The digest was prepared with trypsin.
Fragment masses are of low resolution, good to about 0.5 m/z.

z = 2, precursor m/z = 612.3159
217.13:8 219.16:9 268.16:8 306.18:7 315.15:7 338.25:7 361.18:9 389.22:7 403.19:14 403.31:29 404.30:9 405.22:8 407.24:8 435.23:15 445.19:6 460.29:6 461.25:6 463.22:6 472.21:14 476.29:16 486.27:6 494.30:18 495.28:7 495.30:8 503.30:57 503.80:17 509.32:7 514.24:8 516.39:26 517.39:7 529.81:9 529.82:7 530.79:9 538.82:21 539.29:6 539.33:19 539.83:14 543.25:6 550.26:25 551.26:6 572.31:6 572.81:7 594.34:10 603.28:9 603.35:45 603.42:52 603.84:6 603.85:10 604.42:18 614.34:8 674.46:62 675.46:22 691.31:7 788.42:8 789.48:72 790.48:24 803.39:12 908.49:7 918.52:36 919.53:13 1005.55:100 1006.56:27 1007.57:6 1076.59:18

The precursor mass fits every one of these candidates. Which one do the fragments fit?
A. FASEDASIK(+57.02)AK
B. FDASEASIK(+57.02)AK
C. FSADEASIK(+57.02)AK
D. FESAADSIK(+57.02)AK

A
Number of matched b and y ions: 16 for A, 11 for B, 14 for C and 10 for D.

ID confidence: 90%
Fragment ions: 219.16: b2, 306.18: b3, 403.31: y3, 404.30: y3 iso1, 407.24: a4, 435.23: b4, 503.30: y9^2, 516.39: y4, 517.39: y4 iso1, 538.82: y10^2, 550.26: b5, 551.26: b5 iso1, 674.46: y6, 675.46: y6 iso1, 691.31: b7-NH3, 789.48: y7, 790.48: y7 iso1, 803.39: b8-H2O, 918.52: y8, 919.53: y8 iso1, 1005.55: y9, 1006.56: b9, 1007.57: b9 iso1, 1076.59: y10